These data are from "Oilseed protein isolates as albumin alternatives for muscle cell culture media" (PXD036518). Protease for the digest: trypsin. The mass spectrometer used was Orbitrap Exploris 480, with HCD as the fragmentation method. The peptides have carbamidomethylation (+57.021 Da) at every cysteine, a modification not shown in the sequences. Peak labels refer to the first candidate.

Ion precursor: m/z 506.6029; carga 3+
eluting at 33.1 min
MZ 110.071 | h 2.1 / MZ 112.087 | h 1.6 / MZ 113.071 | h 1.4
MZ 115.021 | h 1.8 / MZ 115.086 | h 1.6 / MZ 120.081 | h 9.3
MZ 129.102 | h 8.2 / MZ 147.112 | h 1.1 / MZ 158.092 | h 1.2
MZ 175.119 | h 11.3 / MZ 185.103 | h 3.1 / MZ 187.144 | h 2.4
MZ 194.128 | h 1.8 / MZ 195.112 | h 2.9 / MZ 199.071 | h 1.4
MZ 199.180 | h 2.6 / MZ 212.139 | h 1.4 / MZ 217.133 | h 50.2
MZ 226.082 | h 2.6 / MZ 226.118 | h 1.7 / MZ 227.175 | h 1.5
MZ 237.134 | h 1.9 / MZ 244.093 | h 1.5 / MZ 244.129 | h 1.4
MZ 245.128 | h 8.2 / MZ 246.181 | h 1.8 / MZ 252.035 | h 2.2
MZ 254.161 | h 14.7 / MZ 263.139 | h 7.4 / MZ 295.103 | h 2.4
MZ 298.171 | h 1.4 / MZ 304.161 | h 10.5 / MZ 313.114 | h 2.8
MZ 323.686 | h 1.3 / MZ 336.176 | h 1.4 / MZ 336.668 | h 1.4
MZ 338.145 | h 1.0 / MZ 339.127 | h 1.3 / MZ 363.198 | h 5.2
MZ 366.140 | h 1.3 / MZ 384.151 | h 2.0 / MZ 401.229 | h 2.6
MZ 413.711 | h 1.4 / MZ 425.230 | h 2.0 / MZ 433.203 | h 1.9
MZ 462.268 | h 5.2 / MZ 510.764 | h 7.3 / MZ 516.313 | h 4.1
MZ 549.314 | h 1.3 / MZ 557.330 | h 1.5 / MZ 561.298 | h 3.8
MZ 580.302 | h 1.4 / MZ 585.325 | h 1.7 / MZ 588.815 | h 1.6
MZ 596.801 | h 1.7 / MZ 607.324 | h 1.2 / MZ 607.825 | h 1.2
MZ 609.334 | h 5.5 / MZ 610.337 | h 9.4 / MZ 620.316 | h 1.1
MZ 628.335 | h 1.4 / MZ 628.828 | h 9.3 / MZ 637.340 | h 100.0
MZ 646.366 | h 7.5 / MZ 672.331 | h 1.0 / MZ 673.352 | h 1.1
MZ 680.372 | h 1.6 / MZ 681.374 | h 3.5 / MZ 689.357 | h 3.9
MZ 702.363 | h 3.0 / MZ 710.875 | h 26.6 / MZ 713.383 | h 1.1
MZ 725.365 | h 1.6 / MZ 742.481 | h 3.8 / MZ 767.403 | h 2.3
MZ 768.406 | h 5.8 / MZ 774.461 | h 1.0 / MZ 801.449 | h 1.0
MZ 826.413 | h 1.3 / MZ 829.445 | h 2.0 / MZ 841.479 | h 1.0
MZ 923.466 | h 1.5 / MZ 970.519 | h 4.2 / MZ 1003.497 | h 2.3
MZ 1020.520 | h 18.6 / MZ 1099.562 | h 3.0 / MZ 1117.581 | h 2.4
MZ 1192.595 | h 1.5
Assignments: {"y1+": 175.119, "y2+": 304.161, "y3+": 433.203, "y4+": 561.298, "y5+": 689.357, "y6+": 826.413, "y6++": 413.711, "y7+": 923.466, "y8+": 1020.520, "y8++": 510.764, "y9++": 588.815, "y10++": 637.340, "y10+++": 425.230, "y11++": 710.875, "b2+": 245.128, "b5++": 298.171, "b7+": 829.445, "b10++": 607.825, "y1-NH3+": 158.092, "y5-NH3+": 672.331, "y5-H2O++": 336.176, "y5-NH3++": 336.668, "y8-NH3+": 1003.497, "y9-NH3++": 580.302, "y10-H2O++": 628.335, "y10-NH3++": 628.828, "y11-NH3++": 702.363, "a2+": 217.133, "a7+": 801.449, "PP internal": 195.112, "PR internal": 254.161, "FPR internal": 401.229, "PRPPH internal": 585.325, "PHQKE internal": 620.316, "PRPPHQ internal": 713.383, "H immonium": 110.071, "R-NH3 immonium": 112.087, "F immonium": 120.081}
Peptide call: PFPRPPHQKEER
Probability: 0.99
PTMs: none
Chemical formula: C68H104N22O18
Precursor error: -2.0 ppm
Intensity explained: 70%
Observed mass: 1516.787 Da
Order taken from the database: none